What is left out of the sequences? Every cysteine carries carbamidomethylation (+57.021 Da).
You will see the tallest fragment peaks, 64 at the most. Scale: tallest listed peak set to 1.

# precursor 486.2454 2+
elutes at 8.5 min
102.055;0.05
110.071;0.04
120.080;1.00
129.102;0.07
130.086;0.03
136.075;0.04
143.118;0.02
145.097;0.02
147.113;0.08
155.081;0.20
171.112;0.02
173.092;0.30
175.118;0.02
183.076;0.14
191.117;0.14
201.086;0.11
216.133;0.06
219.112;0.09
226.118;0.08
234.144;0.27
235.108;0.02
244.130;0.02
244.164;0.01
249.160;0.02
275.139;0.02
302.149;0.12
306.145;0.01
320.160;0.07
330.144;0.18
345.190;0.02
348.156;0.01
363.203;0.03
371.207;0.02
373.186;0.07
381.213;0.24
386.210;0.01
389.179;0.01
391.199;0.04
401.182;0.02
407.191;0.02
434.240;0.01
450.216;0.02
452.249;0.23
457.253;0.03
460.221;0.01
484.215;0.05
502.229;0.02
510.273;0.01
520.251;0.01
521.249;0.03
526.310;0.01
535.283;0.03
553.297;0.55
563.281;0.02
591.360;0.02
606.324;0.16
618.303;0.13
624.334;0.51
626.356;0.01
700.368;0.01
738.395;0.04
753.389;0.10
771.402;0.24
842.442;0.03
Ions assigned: 102.06 is a1, 120.08 is imm(F), 129.10 is y1-H2O, 130.09 is y1-NH3, 147.11 is y1, 173.09 is a2, 183.08 is b2-H2O, 191.12 is int AF-CO, 201.09 is b2, 216.13 is y2-H2O, 219.11 is int AF, 226.12 is int ATA-H2O, 234.14 is y2, 235.11 is int FS, 244.13 is int ATA, 306.15 is int AFS, 320.16 is a3, 330.14 is b3-H2O, 348.16 is b3, 363.20 is y3-H2O, 381.21 is y3, 391.20 is int AFAT, 401.18 is b4-H2O, 407.19 is int TAFS, 434.24 is y4-H2O, 452.25 is y4, 502.23 is b5-H2O, 535.28 is y5-H2O, 553.30 is y5, 606.32 is y6-H2O, 624.33 is y6, 753.39 is y7-H2O, 771.40 is y7, 842.44 is y8
Top hit: EAFATAFSK (99%)
Mods: none
Formula: C45H66N10O14
Intensity explained: 82%
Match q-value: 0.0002
Observed mass: 970.476 Da
Residues the ladder does not order: none

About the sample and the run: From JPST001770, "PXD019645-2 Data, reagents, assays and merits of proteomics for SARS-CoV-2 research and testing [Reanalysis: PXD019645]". Digestion was done with trypsin. Spectrometer: Orbitrap Fusion Lumos.